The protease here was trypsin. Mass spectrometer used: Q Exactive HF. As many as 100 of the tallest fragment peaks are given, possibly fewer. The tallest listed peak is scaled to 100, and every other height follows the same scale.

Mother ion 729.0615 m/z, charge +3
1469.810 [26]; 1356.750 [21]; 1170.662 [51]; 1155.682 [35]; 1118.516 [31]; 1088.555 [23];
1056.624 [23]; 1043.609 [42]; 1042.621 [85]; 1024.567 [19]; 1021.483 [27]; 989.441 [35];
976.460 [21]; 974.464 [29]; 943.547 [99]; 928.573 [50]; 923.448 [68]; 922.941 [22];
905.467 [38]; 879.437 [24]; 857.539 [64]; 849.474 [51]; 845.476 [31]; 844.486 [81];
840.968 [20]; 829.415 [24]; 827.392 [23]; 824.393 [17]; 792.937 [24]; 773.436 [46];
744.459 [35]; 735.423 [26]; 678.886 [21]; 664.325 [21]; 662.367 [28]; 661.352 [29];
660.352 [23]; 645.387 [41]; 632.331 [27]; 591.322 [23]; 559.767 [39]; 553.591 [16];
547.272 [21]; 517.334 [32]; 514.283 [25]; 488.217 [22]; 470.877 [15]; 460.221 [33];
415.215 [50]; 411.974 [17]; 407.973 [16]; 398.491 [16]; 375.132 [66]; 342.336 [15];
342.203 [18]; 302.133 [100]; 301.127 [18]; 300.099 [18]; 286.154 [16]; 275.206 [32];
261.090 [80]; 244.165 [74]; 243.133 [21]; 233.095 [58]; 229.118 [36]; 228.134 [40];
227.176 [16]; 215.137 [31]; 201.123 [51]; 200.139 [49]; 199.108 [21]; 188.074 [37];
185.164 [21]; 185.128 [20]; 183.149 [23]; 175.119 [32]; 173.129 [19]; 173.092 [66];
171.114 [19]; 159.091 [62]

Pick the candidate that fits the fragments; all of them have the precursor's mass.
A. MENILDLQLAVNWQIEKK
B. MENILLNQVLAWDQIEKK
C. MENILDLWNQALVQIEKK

Chosen: C (MENILDLWNQALVQIEKK).

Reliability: very high
Fragment assignments: y2 at 275.206 | y4 at 517.334 | y5 at 645.387 | y6 at 744.459 | y7 at 857.539 | y8 at 928.573 | y9 at 1056.624 | y10 at 1170.662 | y11 at 1356.750 | y11++ at 678.886 | y12 at 1469.810 | y12++ at 735.423 | y13++ at 792.937 | y14++ at 849.474 | b2 at 261.090 | b3 at 375.132 | b4 at 488.217 | b7 at 829.415 | y14-NH3++ at 840.968 | a2 at 233.095 | a4 at 460.221 | internal-ILD at 342.203 | Imm-W at 159.091